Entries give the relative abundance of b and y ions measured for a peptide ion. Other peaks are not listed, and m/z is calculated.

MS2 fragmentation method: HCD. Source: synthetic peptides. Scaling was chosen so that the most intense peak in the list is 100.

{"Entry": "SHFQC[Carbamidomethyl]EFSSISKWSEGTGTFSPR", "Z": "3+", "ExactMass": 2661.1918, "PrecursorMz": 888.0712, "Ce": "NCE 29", "mzs": [1439.691, 1352.659, 1310.547, 1224.564, 1223.515, 1219.558, 1146.024, 1110.431, 1081.994, 1038.485, 1001.979, 951.453, 936.367, 822.410, 812.864, 789.298, 765.389, 720.349, 676.833, 664.341, 506.272, 500.225, 372.167, 225.098, 175.119], "intensities": [26, 10, 10, 73, 7, 53, 14, 7, 15, 71, 9, 27, 11, 45, 12, 10, 12, 9, 9, 12, 8, 13, 37, 100, 14], "ion": ["y_13", "y_12", "b_11", "y_11", "b_10", "y_21++", "y_20++", "b_9", "y_19++", "y_10", "y_18++", "y_9", "b_7", "y_8", "b_13++", "b_6", "y_7", "y_13++", "y_12++", "y_6", "y_4", "b_4", "b_3", "b_2", "y_1"]}

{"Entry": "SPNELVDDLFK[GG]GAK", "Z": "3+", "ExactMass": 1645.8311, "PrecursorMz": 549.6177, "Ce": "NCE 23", "mzs": [1130.536, 1106.584, 1007.516, 983.468, 892.489, 870.384, 780.407, 777.462, 755.357, 750.870, 731.880, 686.841, 674.859, 664.378, 640.330, 610.338, 553.796, 541.262, 517.309, 504.261, 446.748, 428.178, 389.235, 332.692, 275.171, 259.158, 218.150, 185.092, 147.113], "intensities": [8, 2, 18, 31, 8, 79, 8, 8, 13, 3, 30, 7, 7, 100, 25, 14, 10, 30, 56, 15, 11, 11, 23, 30, 40, 3, 4, 12, 13], "ion": ["b_10", "y_9", "y_8", "b_9", "y_7", "b_8", "y_13++", "y_6", "b_7", "b_13++", "y_12++", "b_11++", "y_11++", "y_5", "b_6", "y_10++", "y_9++", "b_5", "y_4", "y_8++", "y_7++", "b_4", "y_6++", "y_5++", "y_3", "y_4++", "y_2", "b_2", "y_1"]}

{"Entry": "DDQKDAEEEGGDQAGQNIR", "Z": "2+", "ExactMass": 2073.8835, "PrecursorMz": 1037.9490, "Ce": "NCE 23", "mzs": [1473.656, 1402.619, 1289.476, 1273.577, 1144.534, 1060.406, 1015.492, 980.436, 958.470, 931.364, 922.922, 858.893, 802.321, 786.422, 673.279, 658.363, 602.242, 587.326, 402.246, 175.119], "intensities": [2, 2, 19, 8, 7, 14, 20, 28, 2, 8, 100, 7, 9, 27, 5, 4, 9, 5, 3, 5], "ion": ["y_14", "y_13", "b_12", "y_12", "y_11", "b_9", "y_10", "y_18++", "y_9", "b_8", "y_17++", "y_16++", "b_7", "y_7", "b_6", "y_6", "b_5", "y_5", "y_3", "y_1"]}

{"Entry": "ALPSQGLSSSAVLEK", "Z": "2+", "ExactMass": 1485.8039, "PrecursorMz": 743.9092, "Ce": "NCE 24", "mzs": [1302.690, 1205.637, 1118.605, 990.547, 933.525, 820.441, 733.409, 708.391, 651.849, 559.806, 389.239, 185.128], "intensities": [4, 2, 2, 6, 1, 4, 2, 1, 100, 1, 2, 2], "ion": ["y_13", "y_12", "y_11", "y_10", "y_9", "y_8", "y_7", "y_14++", "y_13++", "y_11++", "y_3", "b_2"]}

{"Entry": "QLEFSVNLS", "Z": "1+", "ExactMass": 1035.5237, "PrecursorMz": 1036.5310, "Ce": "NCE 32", "mzs": [931.488, 818.404, 704.361, 605.293, 518.261, 371.193, 333.177, 242.150, 219.134], "intensities": [2, 8, 7, 14, 18, 100, 5, 70, 3], "ion": ["b_8", "b_7", "b_6", "b_5", "b_4", "b_3", "y_3", "b_2", "y_2"]}